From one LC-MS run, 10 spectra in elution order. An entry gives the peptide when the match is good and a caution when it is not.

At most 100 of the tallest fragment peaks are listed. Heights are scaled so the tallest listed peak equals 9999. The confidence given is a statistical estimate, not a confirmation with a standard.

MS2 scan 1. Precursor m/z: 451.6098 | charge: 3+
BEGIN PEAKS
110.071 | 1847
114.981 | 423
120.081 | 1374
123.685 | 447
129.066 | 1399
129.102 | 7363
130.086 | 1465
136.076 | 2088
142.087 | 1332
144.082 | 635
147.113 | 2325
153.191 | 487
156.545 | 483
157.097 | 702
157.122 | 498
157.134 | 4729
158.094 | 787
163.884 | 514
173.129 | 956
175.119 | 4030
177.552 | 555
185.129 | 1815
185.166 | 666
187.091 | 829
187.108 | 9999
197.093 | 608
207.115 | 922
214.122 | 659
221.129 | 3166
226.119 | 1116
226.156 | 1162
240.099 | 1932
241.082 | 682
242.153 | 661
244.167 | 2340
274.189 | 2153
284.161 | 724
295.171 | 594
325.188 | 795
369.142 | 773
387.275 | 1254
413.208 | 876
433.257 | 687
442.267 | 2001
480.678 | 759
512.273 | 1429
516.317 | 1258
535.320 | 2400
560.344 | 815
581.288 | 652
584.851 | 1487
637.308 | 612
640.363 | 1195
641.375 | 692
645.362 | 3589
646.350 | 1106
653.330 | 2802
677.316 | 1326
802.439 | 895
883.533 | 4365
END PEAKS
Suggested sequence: ALVELNGVSLIPK, probability 0.90
Formula: C62H109N15O18
Peak labels:
- y1, 147.113
- y2, 244.167
- y10^2, 535.320
- y11^2, 584.851
- b2, 185.129
- b6, 640.363
- y1-H2O, 129.102
- y1-NH3, 130.086
- y2-H2O, 226.156
- a2, 157.134

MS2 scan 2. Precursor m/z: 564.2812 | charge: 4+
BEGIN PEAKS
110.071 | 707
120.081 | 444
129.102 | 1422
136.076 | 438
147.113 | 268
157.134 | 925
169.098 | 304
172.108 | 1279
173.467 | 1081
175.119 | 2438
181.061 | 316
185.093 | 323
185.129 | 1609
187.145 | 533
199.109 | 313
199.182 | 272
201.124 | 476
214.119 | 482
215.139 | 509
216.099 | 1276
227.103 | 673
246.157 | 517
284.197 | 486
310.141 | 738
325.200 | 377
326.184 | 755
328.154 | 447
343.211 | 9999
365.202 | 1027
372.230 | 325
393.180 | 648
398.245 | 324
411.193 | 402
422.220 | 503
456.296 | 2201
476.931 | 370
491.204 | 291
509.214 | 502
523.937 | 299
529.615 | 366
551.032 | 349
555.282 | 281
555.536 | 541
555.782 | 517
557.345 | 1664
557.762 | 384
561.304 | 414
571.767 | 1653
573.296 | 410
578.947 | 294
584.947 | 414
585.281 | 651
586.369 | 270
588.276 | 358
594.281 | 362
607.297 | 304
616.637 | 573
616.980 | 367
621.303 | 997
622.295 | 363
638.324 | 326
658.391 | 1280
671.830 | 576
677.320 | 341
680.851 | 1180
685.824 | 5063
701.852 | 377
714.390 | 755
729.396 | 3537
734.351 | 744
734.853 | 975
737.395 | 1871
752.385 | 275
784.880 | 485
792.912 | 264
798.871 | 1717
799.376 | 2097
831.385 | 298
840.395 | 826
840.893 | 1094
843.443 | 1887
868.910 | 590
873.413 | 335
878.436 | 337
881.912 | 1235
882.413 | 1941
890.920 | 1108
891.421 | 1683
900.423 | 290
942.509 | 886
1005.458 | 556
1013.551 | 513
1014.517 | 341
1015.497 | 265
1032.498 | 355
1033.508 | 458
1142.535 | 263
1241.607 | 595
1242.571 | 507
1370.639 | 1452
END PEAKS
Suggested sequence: KGVSTLC(cm)EEHVEPETTLPAR, probability 0.99
Formula: C95H156N26O35S
Peak labels:
- y1, 175.119
- y2, 246.157
- y3, 343.211
- y3^2, 172.108
- y4, 456.296
- y5, 557.345
- y6, 658.391
- y9, 1013.551
- y15^2, 891.421
- b4, 372.230
- b6, 586.369
- b9, 1005.458
- b10, 1142.535
- b10^2, 571.767
- b11, 1241.607
- b11^2, 621.303
- b12, 1370.639
- b12^2, 685.824
- b13^2, 734.351
- b14^2, 798.871
- y3-H2O, 325.200
- y3-NH3, 326.184
- y12-H2O^2, 680.851
- y15-H2O^2, 882.413
- b2-NH3, 169.098
- b12-NH3^2, 677.320
- b15-H2O^2, 840.395
- b15-NH3^2, 840.893
- b16-H2O^2, 890.920
- int(TL-CO), 187.145
- int(EP-CO), 199.109
- int(TL), 215.139
- int(EP), 227.103
- int(PET-H2O), 310.141
- int(PET), 328.154
- H immonium, 110.071
- b13^2 isotope, 734.853
- b14^2 isotope, 799.376
Probable co-eluting peptide: IAVNPASLGER [z=2] - b2 185.129, b3 284.197, b4 398.245, y5 561.304, y7 729.396, y8 843.443, y9 942.509

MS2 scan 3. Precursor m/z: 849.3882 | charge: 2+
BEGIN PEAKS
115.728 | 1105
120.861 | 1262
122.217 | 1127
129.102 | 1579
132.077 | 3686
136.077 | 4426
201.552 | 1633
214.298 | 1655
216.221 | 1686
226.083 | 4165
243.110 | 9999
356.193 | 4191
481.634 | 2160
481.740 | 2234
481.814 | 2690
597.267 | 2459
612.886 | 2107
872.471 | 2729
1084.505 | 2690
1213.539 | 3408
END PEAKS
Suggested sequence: NQLEESEFTC(cm)AAAVK, probability 0.90
Formula: C71H112N18O28S
Peak labels:
- y10, 1084.505
- y11, 1213.539
- b2, 243.110
- b3, 356.193
- y1-H2O, 129.102
- b2-NH3, 226.083

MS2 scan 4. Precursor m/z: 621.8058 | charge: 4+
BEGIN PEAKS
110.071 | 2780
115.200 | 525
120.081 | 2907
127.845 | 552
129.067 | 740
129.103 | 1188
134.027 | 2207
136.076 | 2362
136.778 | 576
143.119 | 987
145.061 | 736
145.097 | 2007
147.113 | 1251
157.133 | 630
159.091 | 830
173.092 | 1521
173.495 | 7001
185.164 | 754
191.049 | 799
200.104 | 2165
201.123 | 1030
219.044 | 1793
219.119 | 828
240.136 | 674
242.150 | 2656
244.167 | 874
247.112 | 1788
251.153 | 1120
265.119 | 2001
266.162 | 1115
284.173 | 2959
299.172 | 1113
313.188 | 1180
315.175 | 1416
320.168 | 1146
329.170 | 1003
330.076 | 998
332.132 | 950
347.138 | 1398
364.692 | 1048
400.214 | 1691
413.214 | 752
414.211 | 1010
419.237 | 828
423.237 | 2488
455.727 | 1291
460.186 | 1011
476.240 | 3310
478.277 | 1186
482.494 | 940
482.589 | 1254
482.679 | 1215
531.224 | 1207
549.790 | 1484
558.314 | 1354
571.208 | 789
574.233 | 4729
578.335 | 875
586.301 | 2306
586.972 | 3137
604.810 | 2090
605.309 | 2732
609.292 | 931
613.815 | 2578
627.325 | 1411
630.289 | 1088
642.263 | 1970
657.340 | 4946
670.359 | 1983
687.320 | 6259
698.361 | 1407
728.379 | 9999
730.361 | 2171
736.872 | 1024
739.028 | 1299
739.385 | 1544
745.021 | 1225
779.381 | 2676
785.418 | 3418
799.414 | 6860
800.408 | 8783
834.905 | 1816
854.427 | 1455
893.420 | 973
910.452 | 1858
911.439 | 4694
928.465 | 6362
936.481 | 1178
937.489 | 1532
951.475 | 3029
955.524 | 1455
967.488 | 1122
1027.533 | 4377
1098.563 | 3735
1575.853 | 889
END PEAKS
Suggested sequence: TALHYAAAQGC(cm)LQAVQILC(cm)EHK, probability 0.99
Formula: C107H170N30O34S2
Peak labels:
- y1, 147.113
- y2, 284.173
- y3, 413.214
- y4, 574.233
- y5, 687.320
- y6, 800.408
- y7, 928.465
- y8, 1027.533
- y9, 1098.563
- y9^2, 549.790
- y10^2, 613.815
- y11^2, 670.359
- y13^2, 779.381
- b2, 173.092
- b4, 423.237
- b5, 586.301
- b6, 657.340
- b6^2, 329.170
- b7, 728.379
- b7^2, 364.692
- b8, 799.414
- b8^2, 400.214
- y1-H2O, 129.103
- y2-H2O, 266.162
- y7-NH3, 911.439
- y10-H2O^2, 604.810
- y10-NH3^2, 605.309
- y14-NH3^2, 834.905
- b6-H2O^2, 320.168
- b9-NH3, 910.452
- b9-NH3^2, 455.727
- b10-NH3, 967.488
- a2, 145.097
- int(GC(cm)-CO), 191.049
- int(AQ), 200.104
- int(GC(cm)), 219.044
- int(LQ), 242.150
- int(LH), 251.153
- int(QAV), 299.172
- int(LQA), 313.188
- int(GC(cm)L), 332.132
- int(QGC(cm)L), 460.186
- H immonium, 110.071
- Y immonium, 136.076

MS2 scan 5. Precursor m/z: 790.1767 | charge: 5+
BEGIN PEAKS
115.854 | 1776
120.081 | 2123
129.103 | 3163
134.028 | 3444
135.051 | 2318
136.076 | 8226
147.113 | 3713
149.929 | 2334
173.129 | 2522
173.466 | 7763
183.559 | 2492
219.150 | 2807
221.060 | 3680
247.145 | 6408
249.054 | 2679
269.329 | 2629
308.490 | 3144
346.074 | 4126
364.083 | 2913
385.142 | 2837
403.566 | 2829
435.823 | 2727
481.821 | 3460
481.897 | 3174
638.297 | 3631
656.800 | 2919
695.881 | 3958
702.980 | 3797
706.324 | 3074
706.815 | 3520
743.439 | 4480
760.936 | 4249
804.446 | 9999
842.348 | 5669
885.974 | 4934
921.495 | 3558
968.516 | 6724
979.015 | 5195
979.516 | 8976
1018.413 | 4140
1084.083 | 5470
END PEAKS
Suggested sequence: C(cm)SDAAGYPHATHDLEGPPLDAYSIQGQHTISPLDLAK, probability 0.90
Formula: C172H260N46O59S
Peak labels:
- y1, 147.113
- y7, 743.439
- y14^2, 760.936
- y15^2, 804.446
- y16^2, 885.974
- y17^2, 921.495
- y18^2, 979.015
- y20^2, 1084.083
- b2, 249.054
- b3, 364.083
- b16^2, 842.348
- y1-H2O, 129.103
- y13-NH3^2, 695.881
- b3-H2O, 346.074
- a1, 134.028
- a2, 221.060
- Y immonium, 136.076
- y18^2 isotope, 979.516

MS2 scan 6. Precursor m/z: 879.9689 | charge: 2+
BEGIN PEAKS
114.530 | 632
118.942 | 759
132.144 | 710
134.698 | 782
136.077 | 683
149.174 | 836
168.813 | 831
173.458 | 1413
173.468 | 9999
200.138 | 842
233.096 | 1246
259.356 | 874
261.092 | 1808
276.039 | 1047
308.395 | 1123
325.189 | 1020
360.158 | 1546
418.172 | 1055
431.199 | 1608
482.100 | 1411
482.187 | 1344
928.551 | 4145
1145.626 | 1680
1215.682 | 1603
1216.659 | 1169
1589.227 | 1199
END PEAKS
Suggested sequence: C(cm)VVALATDPNILSLSGK, probability 0.90
Formula: C76H131N19O26S
Peak labels:
- y9, 928.551
- b2, 261.092
- b3, 360.158
- b4, 431.199
- a2, 233.096
- int(PNI), 325.189

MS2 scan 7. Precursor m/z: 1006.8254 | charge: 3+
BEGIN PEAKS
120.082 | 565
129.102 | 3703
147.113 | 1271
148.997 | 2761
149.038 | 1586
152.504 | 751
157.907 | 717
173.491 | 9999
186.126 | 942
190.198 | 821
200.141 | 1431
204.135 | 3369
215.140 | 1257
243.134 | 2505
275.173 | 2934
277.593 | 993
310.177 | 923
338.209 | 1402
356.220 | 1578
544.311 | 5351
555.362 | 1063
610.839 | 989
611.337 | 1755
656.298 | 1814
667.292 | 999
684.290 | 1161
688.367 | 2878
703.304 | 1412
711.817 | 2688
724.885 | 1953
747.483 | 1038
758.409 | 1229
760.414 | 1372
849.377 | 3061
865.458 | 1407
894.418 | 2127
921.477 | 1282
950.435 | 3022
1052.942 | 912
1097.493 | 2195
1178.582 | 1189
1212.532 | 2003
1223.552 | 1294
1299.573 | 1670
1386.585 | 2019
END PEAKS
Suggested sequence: ELLAKPIGPDDAIDALSSDFTC(cm)GSPTAAGK, probability 0.99
Formula: C130H208N32O48S
Peak labels:
- y1, 147.113
- y2, 204.135
- y3, 275.173
- y6, 544.311
- y8, 688.367
- y9, 849.377
- y10, 950.435
- y11, 1097.493
- y12, 1212.532
- y13, 1299.573
- y14, 1386.585
- b2, 243.134
- b3, 356.220
- b12^2, 610.839
- b14^2, 724.885
- b15^2, 760.414
- y1-H2O, 129.102
- y2-H2O, 186.126
- y25-H2O^2, 1223.552
- b3-H2O, 338.209
- b7-H2O, 747.483
- a2, 215.140
- int(AK), 200.141
- F immonium, 120.082

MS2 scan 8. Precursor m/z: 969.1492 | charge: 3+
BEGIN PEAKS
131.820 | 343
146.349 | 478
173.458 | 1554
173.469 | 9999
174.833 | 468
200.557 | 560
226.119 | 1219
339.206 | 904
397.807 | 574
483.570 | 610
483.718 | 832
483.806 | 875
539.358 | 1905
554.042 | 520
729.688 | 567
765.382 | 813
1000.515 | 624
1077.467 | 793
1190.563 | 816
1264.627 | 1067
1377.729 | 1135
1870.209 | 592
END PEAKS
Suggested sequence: VNGEVSHVDIDVLPQIIC(cm)C(cm)SEPPVVK, probability 0.60 or something else, probability 0.40
Peak labels:
- y5, 539.358
- y9, 1077.467
- y10, 1190.563
- b12, 1264.627

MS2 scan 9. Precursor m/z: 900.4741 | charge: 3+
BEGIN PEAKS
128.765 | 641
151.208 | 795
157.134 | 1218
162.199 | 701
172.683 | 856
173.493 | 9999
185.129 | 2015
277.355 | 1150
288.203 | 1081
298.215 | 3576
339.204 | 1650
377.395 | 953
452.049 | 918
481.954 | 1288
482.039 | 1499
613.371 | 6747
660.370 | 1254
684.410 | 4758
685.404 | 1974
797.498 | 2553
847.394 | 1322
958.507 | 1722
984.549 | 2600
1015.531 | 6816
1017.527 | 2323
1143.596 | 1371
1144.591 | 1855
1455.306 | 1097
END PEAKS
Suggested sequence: AILFSQPLQITDTQQGC(cm)IAPVELR, probability 0.90
Formula: C119H195N31O38S
Peak labels:
- y2, 288.203
- y5, 613.371
- y6, 684.410
- y7, 797.498
- y8, 958.507
- y9, 1015.531
- y10, 1143.596
- b2, 185.129
- b3, 298.215
- b6, 660.370
- a2, 157.134
- int(QPL), 339.204
- y10 isotope, 1144.591

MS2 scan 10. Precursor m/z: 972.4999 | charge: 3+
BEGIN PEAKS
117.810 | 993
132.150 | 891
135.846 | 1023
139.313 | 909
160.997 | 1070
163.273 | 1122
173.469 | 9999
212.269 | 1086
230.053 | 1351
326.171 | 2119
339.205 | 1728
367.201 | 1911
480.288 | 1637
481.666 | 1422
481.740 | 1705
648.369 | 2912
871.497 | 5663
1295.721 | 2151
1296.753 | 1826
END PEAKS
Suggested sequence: (pyro)-QAALLGNEDTAVEEPVPEVVPVQVETAK, probability 0.60 or something else, probability 0.40
Peak labels:
- y8, 871.497
- y12, 1295.721
- y12^2, 648.369
- b4, 367.201
- b5, 480.288
- a4, 339.205
- int(EPV), 326.171

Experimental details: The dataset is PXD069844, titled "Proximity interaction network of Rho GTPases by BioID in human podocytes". The specimen is from Homo sapiens. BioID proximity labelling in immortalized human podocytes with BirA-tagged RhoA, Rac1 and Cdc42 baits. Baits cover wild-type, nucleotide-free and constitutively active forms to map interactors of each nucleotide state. Sample conditions: material: immortalized podocytes, streptavidin pulldown; treatment: BioID bait Rac1; genotype: wild type. The proteins were cleaved with trypsin. Instrument used: Orbitrap Fusion.